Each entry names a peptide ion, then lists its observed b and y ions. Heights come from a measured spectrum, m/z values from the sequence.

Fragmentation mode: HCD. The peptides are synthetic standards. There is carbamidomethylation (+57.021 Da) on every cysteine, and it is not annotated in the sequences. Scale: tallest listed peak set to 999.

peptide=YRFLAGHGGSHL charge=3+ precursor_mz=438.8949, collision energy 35
132.102	169	y(1)
269.161	315	y(2)
304.151	242	y(6)++
320.172	290	b(2)
332.662	38	y(7)++
356.193	61	y(3)
368.180	35	y(8)++
413.214	55	y(4)
423.224	189	b(7)++
451.735	244	b(8)++
467.240	266	b(3)
470.236	412	y(5)
480.246	243	b(9)++
523.762	109	b(10)++
580.324	255	b(4)
607.295	39	y(6)
651.361	196	b(5)
664.316	27	y(7)
708.383	999	b(6)
735.353	39	y(8)
845.442	47	b(7)
902.463	18	b(8)
959.485	28	b(9)
1046.517	43	b(10)

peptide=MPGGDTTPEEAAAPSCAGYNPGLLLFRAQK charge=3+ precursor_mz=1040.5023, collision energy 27
147.113	38	y(1)
229.101	55	b(2)
275.171	33	y(2)
286.122	39	b(3)
343.143	50	b(4)
346.208	31	y(3)
458.170	143	b(5)
502.310	66	y(4)
559.218	98	b(6)
571.856	404	y(10)++
628.877	183	y(11)++
649.378	129	y(5)
660.266	323	b(7)
710.409	19	y(12)++
738.920	124	y(13)++
762.462	169	y(6)
774.438	52	y(14)++
854.454	73	y(15)++
875.546	169	y(7)
886.361	58	b(9)
946.496	748	y(17)++
982.015	232	y(18)++
988.630	48	y(8)
1015.404	134	b(10)
1017.533	163	y(19)++
1045.652	72	y(9)
1053.052	115	y(20)++
1086.441	126	b(11)
1117.573	71	y(21)++
1142.704	628	y(10)
1157.478	207	b(12)
1182.094	21	y(22)++
1228.515	641	b(13)
1230.621	999	y(23)++
1256.747	232	y(11)
1281.145	184	y(24)++
1331.668	129	y(25)++
1387.649	31	b(27)++
1389.182	44	y(26)++
1412.600	23	b(15)
1417.693	34	y(27)++
1419.811	48	y(12)
1446.203	177	y(28)++
1476.832	112	y(13)
1487.197	24	b(29)++
1494.730	72	y(29)++
1547.869	49	y(14)
1794.932	26	y(16)
1863.752	29	b(19)
1891.985	115	y(17)

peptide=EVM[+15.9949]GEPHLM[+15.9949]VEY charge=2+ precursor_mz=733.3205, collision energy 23
182.081	999	y(1)
229.118	290	b(2)
311.124	462	y(2)
376.154	178	b(3)
410.192	92	y(3)
528.728	246	b(9)++
557.228	65	y(4)
562.218	90	b(5)
619.265	310	y(10)++
642.784	348	b(11)++
668.799	46	y(11)++
904.423	702	y(7)
909.413	186	b(8)
1033.466	48	y(8)
1056.449	177	b(9)
1090.487	440	y(9)
1237.523	244	y(10)

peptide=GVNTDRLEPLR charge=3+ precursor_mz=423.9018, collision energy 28
157.097	64	b(2)
175.119	35	y(1)
193.132	6	y(3)++
271.140	5	b(3)
288.203	2	y(2)
385.256	70	y(3)
392.245	49	y(6)++
449.759	32	y(7)++
487.215	5	b(5)
500.283	116	y(8)++
514.298	8	y(4)
548.293	80	b(10)++
557.304	999	y(9)++
627.382	10	y(5)
643.316	2	b(6)
756.400	2	b(7)
885.442	1	b(8)

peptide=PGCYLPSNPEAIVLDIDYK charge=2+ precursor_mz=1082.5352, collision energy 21
147.113	35	y(1)
310.176	240	y(2)
315.112	93	b(3)
425.203	105	y(3)
478.175	232	b(4)
538.287	135	y(4)
591.260	999	b(5)
653.314	81	y(5)
688.312	35	b(6)
766.398	111	y(6)
787.409	42	y(14)++
865.467	123	y(7)
889.387	200	b(8)
978.551	170	y(8)
1049.588	124	y(9)
1115.483	46	b(10)
1275.683	280	y(11)
1299.604	46	b(12)
1398.672	51	b(13)
1573.811	671	y(14)
1626.783	59	b(15)
1686.895	54	y(15)

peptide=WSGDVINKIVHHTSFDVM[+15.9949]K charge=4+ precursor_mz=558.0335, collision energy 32
147.113	492	y(1)
274.119	75	b(2)
294.148	221	y(2)
393.217	246	y(3)
490.729	366	y(8)++
524.605	135	y(13)+++
559.258	325	y(9)++
595.322	211	y(15)+++
608.793	120	y(10)++
633.665	139	y(16)+++
652.672	277	y(17)+++
655.312	124	y(5)
665.335	357	y(11)++
681.682	999	y(18)+++
695.007	192	b(18)+++
729.382	224	y(12)++
742.344	277	y(6)
786.404	455	y(13)++
842.946	256	y(14)++
980.451	128	y(8)

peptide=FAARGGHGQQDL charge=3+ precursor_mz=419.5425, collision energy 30
132.102	533	y(1)
219.113	161	b(2)
247.129	206	y(2)
290.150	103	b(3)
349.180	165	b(7)++
377.691	301	b(8)++
441.720	926	b(9)++
446.251	46	b(4)
505.749	376	b(10)++
519.757	32	y(10)++
560.294	88	b(6)
563.263	999	b(11)++
697.353	382	b(7)
754.374	242	b(8)
882.433	123	b(9)

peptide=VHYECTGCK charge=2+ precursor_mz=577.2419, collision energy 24
147.113	41	y(1)
237.135	702	b(2)
400.198	120	b(3)
527.708	867	y(8)++
625.243	54	y(5)
689.271	33	b(5)
754.286	201	y(6)
917.349	999	y(7)
1007.371	43	b(8)

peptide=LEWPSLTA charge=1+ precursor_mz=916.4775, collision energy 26
191.103	18	y(2)
243.134	52	b(2)
304.187	31	y(3)
391.219	11	y(4)
429.213	102	b(3)
488.271	999	y(5)
526.266	62	b(4)
613.298	49	b(5)
674.351	460	y(6)
726.382	171	b(6)
827.430	80	b(7)

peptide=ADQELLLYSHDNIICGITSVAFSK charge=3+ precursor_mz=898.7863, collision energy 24
147.113	19	y(1)
187.071	28	b(2)
234.145	98	y(2)
315.130	68	b(3)
381.213	86	y(3)
426.745	10	y(8)++
444.173	110	b(4)
452.250	114	y(4)
535.271	245	y(10)++
551.319	45	y(5)
557.257	140	b(5)
591.813	150	y(11)++
638.351	135	y(6)
670.341	151	b(6)
700.328	350	b(12)++
739.398	333	y(7)
756.870	363	b(13)++
783.425	114	b(7)
813.412	65	b(14)++
831.419	79	y(15)++
852.483	90	y(8)
874.935	114	y(16)++
893.427	81	b(15)++
909.504	437	y(9)
921.938	55	b(16)++
946.488	62	b(8)
956.467	258	y(17)++
978.480	22	b(17)++
1013.009	260	y(18)++
1029.004	19	b(18)++
1033.520	13	b(9)
1069.535	999	y(10)
1069.551	999	y(19)++
1126.093	97	y(20)++
1170.579	16	b(10)
1182.619	332	y(11)
1190.615	95	y(21)++
1254.644	20	y(22)++
1274.623	9	b(23)++
1295.703	19	y(12)
1399.649	219	b(12)
1409.746	12	y(13)
1512.733	224	b(13)
1524.773	12	y(14)
1625.817	108	b(14)

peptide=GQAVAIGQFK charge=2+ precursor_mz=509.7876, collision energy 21
147.113	147	y(1)
186.087	825	b(2)
257.124	750	b(3)
294.181	94	y(2)
356.193	344	b(4)
427.230	183	b(5)
479.261	502	y(4)
540.314	112	b(6)
592.345	348	y(5)
663.382	999	y(6)
762.451	586	y(7)
833.488	906	y(8)

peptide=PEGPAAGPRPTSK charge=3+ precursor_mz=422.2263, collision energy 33
147.113	252	y(1)
227.103	430	b(2)
234.145	121	y(2)
284.124	214	b(3)
335.193	37	y(3)
343.203	36	y(6)++
371.714	73	y(7)++
381.177	48	b(4)
407.233	160	y(8)++
417.217	44	b(9)++
432.245	126	y(4)
442.751	78	y(9)++
452.214	87	b(5)
491.277	666	y(10)++
519.788	959	y(11)++
523.251	38	b(6)
559.783	49	b(12)++
584.309	338	y(12)++
588.346	31	y(5)
685.399	395	y(6)
742.421	999	y(7)
813.458	704	y(8)
884.495	446	y(9)